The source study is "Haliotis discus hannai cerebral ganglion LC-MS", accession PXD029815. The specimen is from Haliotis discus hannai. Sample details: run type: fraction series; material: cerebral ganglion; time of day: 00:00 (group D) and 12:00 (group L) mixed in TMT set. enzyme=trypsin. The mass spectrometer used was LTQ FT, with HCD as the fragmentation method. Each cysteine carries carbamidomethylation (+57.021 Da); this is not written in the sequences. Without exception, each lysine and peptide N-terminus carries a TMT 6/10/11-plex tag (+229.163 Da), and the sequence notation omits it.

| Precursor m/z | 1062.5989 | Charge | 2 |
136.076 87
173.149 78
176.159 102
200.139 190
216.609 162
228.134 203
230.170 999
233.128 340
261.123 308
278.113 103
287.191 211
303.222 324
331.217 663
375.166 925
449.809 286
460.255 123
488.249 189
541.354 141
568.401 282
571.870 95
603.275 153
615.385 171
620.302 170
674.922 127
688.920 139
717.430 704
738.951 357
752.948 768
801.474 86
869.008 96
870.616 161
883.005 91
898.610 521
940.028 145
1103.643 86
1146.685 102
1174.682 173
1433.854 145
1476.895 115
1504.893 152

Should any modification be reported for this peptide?
No, none.

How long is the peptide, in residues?
Its length is 15 residues.

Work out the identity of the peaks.
y5+ at 620.30; b1+ +T at 331.22; b3+ +PL at 541.35; b4+ +K at 898.61; b7++ +PFS at 615.39; b8++ +F at 688.92; b9+ +G at 1433.85; b9++ at 717.43; b10+ +A at 1504.89; b10++ at 752.95; b11++ +P at 801.47; b12++ +Y at 883.01; b13++ +N at 940.03; y2-H2O+ at 228.13; y5-NH3+ at 603.28; a1+ at 303.22; a4+ at 870.62; a10+ at 1476.90; internal-PY-CO at 233.13; internal-PY at 261.12; internal-YN at 278.11; internal-PYN at 375.17; internal-PYNL at 488.25; internal-PLK at 568.40; Y immonium at 136.08; intact tag at 230.17

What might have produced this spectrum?
TPLKPFSFGAPYNLN
Estimated probability: 99%

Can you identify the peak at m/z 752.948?
The signal at m/z 752.948 corresponds to b10++, namely the first 10 residues (TPLKPFSFGA), charge 2+.

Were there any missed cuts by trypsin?
No missed cleavages.

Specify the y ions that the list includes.
y5.

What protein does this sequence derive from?
Hemocyanin type 1 (A0A7R6RYX0), residues 1930 to 1944.